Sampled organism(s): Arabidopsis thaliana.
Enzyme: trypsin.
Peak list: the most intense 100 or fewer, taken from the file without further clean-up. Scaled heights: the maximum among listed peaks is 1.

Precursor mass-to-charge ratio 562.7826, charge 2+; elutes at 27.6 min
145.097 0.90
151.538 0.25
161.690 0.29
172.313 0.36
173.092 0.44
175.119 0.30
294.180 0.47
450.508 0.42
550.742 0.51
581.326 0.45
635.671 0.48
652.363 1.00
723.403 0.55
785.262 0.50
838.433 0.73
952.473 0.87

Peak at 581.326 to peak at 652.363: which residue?
They sit 71.037 apart, and that matches alanine (A) (residue mass 71.037).

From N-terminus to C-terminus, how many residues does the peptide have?
Number of residues: 11.

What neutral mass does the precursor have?
First m/z − 1.00728, then × 2: 1123.551 Da.

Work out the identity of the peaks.
294.180 = y2, 581.326 = y5, 652.363 = y6, 723.403 = y7, 838.433 = y8, 952.473 = y9, 173.092 = b2, 145.097 = a2

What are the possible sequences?
TANDAATSVFK - almost certain, 99%

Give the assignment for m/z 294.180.
For m/z 294.180, the assignment is y2: the last 2 residues (FK), charge 1+.

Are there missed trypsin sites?
The peptide contains none.

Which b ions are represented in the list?
b2.

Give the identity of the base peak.
The signal at m/z 652.363 corresponds to y6, namely the last 6 residues (ATSVFK), charge 1+.